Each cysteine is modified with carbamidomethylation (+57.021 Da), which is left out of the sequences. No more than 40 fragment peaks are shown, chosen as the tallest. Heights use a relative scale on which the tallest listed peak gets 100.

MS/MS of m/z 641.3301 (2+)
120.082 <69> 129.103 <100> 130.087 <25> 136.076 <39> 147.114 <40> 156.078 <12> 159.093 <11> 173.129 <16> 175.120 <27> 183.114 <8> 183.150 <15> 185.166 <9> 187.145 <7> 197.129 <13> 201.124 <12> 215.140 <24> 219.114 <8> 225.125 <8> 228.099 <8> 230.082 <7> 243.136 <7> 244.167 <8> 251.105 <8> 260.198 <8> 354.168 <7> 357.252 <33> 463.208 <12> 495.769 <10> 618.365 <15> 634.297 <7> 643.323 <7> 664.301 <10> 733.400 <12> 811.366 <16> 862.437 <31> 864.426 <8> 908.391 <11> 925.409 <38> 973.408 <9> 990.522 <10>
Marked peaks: 147.114 = y1 | 260.198 = y2 | 357.252 = y3 | 618.365 = y5 | 733.400 = y6 | 862.437 = y7 | 990.522 = y8 | 495.769 = y8^2+ | 664.301 = b6 | 811.366 = b7 | 925.409 = b8 | 463.208 = b8^2+ | 129.103 = y1-18 | 130.087 = y1-17 | 908.391 = b8-17 | 120.082 = Imm-F
Potential peptides:
1. SGFKEDFNPLK (secure, 99%)
Calculated monoisotopic mass: 1280.6401 Da | Mass error: +4.3 ppm | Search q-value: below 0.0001 | Measured neutral mass: 1280.646 Da

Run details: Taxonomy: Arabidopsis thaliana. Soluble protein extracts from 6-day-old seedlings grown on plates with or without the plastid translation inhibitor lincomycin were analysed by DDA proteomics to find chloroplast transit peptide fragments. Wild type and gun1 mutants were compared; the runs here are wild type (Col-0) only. Sample details: strain: Col-0; genotype: wild type; material: seedlings (cotyledons); treatment: lincomycin; time: 6 days after sowing; extract: soluble protein fraction. The proteins had been digested by trypsin. The measurements were made on Q Exactive.